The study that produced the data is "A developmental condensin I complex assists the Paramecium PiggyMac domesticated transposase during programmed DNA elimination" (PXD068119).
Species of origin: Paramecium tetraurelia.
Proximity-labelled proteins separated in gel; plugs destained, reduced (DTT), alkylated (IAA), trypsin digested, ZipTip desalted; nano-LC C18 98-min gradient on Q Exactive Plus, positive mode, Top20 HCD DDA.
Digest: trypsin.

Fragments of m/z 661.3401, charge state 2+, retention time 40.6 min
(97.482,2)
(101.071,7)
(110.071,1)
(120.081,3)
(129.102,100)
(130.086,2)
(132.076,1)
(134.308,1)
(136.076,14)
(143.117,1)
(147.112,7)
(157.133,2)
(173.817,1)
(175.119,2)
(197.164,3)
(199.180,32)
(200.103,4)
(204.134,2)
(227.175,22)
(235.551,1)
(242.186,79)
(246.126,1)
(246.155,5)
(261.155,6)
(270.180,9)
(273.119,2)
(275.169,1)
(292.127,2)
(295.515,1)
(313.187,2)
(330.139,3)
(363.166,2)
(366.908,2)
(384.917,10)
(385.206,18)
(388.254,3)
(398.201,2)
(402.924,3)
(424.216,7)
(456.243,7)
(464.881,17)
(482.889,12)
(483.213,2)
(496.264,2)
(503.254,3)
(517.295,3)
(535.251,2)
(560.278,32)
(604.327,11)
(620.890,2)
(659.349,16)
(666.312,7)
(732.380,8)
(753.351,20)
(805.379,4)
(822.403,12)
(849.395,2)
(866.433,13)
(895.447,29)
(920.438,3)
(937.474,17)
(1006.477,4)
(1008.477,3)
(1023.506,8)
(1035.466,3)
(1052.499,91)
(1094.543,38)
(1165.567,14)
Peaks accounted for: 129.10 = a1; 1052.50 = y9; 242.19 = a2; 753.35 = y6; 385.21 = b3; 937.47 = y8; 136.08 = Y immonium; 1165.57 = y10; 866.43 = y7; 270.18 = b2; 147.11 = y1; 456.24 = b4; 424.22 = y3; 101.07 = Q immonium; 666.31 = y5; 261.16 = y2; 1035.47 = y9-NH3; 920.44 = y8-NH3; 330.14 = internal SNQ; 130.09 = y1-NH3; 849.40 = y7-NH3; 292.13 = internal QY; 535.25 = y4-NH3
Best match: (+57.02)-VIDALSNQYNK [probable, 85%]
Chemical formula: C57H92N16O20
Calculated monoisotopic mass: 1320.6674 Da
Backbone bonds with an ion: 9 of 10
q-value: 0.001
Neutral mass: 1320.666 Da
Order taken from the database: N7-Q8